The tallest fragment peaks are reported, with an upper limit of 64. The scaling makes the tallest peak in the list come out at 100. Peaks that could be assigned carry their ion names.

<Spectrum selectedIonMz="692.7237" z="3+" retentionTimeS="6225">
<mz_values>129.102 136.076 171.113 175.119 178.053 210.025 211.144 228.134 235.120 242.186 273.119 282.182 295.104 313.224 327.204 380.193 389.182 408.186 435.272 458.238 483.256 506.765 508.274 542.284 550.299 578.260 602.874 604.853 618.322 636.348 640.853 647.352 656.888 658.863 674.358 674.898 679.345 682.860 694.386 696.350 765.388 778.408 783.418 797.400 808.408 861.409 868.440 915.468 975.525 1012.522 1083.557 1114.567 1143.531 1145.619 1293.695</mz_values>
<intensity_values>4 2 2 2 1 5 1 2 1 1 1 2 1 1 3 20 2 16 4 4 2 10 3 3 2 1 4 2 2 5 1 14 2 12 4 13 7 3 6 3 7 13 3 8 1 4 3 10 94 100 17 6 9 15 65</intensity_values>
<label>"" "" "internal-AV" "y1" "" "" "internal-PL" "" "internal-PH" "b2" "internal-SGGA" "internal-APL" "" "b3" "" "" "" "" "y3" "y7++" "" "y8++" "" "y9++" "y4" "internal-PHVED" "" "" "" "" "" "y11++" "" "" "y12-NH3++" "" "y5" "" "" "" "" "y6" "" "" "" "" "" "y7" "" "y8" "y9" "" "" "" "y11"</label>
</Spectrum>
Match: IKAVVSGGAPLAPHVEDFLR
Certainty: secure, 99%
Close rivals: none
Mods: none
Elemental formula: C95H154N26O26
Theoretical neutral mass: 2075.1528 Da
Share of listed intensity explained: 50%
Cleavages seen: 11 of 19
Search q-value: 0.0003
Protein: Long-chain-fatty-acid--CoA ligase (CHLRE_13g566650v5, A0A2K3CZB0)
Taxon: Chlamydomonas reinhardtii
Residues whose order the peaks leave open: I1-K2, V4-A9, P10-L11, F18-L19

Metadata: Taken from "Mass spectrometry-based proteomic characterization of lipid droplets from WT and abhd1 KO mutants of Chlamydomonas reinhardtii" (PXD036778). The sample was taken from Chlamydomonas reinhardtii. Recorded for this sample: material: isolated lipid droplets; treatment: nitrogen starvation; genotype: wild type. Peptides were produced with trypsin as the protease. Tandem mass spectra were obtained on Q Exactive HF.